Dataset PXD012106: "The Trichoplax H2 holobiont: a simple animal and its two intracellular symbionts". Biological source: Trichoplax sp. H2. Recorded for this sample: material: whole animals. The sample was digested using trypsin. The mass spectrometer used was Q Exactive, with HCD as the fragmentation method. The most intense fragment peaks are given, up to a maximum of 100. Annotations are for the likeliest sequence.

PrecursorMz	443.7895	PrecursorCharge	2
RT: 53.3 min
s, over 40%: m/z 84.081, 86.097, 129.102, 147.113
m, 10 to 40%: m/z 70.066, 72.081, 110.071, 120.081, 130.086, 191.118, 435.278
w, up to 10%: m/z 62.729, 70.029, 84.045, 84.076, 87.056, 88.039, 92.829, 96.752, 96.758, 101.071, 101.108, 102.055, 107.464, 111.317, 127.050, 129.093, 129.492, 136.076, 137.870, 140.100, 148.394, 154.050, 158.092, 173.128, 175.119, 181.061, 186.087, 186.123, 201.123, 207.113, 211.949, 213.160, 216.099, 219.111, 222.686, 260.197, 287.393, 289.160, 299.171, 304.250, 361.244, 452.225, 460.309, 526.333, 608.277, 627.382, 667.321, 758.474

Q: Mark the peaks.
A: 147.113 (y1), 260.197 (y2), 361.244 (y3), 460.309 (y4), 758.474 (y7), 186.123 (b2), 526.333 (b5), 627.382 (b6), 129.102 (y1-H2O), 130.086 (y1-NH3), 101.108 (a1), 435.278 (precursor-NH3²⁺), 299.171 (int GQL), 72.081 (Imm-V), 84.045 (Imm-Q-NH3), 84.081 (Imm-K-NH3), 86.097 (Imm-L/I), 101.071 (Imm-Q)

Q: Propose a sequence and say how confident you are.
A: {"KGQLVTIK": "confident"}

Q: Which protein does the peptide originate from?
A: peptidylprolyl isomerase (TRIADDRAFT_63767, B3RSG2, Trichoplax adhaerens), residues 297 to 304.

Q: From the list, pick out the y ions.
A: y1, y2, y3, y4 and y7.